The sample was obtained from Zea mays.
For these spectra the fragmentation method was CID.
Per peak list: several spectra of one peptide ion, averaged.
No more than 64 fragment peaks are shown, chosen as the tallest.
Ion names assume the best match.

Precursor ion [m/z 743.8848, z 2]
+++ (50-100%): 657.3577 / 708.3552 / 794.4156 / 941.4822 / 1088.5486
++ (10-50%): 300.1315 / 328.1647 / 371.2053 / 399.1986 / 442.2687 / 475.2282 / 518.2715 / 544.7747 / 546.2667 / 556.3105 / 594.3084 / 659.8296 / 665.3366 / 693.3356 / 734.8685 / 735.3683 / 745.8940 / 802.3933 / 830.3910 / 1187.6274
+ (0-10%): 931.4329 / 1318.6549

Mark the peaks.
* 794.4156 = y7
* 941.4822 = y8
* 1088.5486 = y9
* 657.3577 = y6
* 708.3552 = y12++
* 735.3683 = precursor-NH3++
* 734.8685 = precursor-H2O++
* 399.1986 = b4
* 594.3084 = y10++
* 442.2687 = y4
* 556.3105 = y5
* 546.2667 = b5
* 830.3910 = b7
* 300.1315 = b3
* 371.2053 = a4
* 328.1647 = PMV internal
* 693.3356 = b6
* 659.8296 = y11++
* 1187.6274 = y10
* 665.3366 = a6
* 544.7747 = y9++
* 518.2715 = a5
* 802.3933 = a7
* 475.2282 = PMVF internal
* 1318.6549 = y11
* 931.4329 = b8

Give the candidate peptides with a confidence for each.
APMVFFHTNPLGR
Est. probability: 0.99